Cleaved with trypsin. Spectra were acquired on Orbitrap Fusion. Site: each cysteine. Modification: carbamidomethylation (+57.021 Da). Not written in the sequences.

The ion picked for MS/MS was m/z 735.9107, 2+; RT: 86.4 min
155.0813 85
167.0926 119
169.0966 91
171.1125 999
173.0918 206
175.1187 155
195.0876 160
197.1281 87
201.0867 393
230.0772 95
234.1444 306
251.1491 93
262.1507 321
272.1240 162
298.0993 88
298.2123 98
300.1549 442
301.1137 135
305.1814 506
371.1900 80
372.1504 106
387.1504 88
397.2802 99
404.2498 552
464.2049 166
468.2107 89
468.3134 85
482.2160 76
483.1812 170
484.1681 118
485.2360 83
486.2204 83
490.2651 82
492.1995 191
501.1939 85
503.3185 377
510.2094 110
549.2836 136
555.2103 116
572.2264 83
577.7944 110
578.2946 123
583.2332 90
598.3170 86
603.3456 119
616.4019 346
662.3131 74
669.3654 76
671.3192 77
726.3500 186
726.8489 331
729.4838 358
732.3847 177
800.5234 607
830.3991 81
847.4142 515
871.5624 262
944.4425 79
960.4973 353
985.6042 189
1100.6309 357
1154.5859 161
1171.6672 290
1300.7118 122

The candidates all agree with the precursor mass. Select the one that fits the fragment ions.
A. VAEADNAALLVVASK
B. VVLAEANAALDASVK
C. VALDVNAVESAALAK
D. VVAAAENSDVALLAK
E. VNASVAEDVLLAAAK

VAEADNAALLVVASK (A).

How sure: firm, 99%
Identified fragments:
m/z 234.1444: y2
m/z 305.1814: y3
m/z 404.2498: y4
m/z 503.3185: y5
m/z 616.4019: y6
m/z 729.4838: y7
m/z 800.5234: y8
m/z 871.5624: y9
m/z 985.6042: y10
m/z 1100.6309: y11
m/z 1171.6672: y12
m/z 1300.7118: y13
m/z 171.1125: b2
m/z 300.1549: b3
m/z 371.1900: b4
m/z 486.2204: b5
m/z 468.2107: b5-H2O
m/z 583.2332: b6-NH3
m/z 173.0918: internal-AE-CO
m/z 201.0867: internal-AE
m/z 230.0772: internal-DN
m/z 272.1240: internal-AEA
m/z 298.2123: internal-ALL
m/z 301.1137: internal-ADN
m/z 372.1504: internal-ADNA
m/z 387.1504: internal-AEAD
m/z 397.2802: internal-ALLV
Probably mixed in: EWGHIDEIVESR (2+), giving y1 175.1187, y2 262.1507, y4 490.2651, b4 510.2094, y5 603.3456, y6 732.3847, y7 847.4142, y8 960.4973, y10 1154.5859